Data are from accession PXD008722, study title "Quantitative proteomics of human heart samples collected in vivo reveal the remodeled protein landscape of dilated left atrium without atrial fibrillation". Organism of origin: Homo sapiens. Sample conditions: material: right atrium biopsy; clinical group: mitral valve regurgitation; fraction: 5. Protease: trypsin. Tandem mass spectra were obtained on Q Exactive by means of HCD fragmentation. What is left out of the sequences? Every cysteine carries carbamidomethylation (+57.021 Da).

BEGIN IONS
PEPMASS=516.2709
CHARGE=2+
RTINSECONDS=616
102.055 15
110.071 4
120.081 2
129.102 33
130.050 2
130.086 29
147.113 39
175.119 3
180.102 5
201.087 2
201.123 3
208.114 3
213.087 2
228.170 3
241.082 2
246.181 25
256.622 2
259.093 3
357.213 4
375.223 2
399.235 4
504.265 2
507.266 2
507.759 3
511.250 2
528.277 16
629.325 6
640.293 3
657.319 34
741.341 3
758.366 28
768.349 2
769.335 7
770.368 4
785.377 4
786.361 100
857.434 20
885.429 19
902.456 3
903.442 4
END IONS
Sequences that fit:
1. ELREEEVK: 75%
Measured neutral mass: 1030.527 Da
Annotated peaks: y1 147.11; y2 246.18; y3 375.22; y4 504.27; b3 399.24; b4 528.28; b5 657.32; b6 786.36; b7 885.43; y1-H2O 129.10; y1-NH3 130.09; y2-H2O 228.17; y3-H2O 357.21; b4-NH3 511.25; b5-NH3 640.29; b6-H2O 768.35; b6-NH3 769.34; a1 102.06; a5 629.33; a6 758.37; a7 857.43; precursor-H2O++ 507.27; precursor-NH3++ 507.76; int. EE-H2O 241.08; int. EE 259.09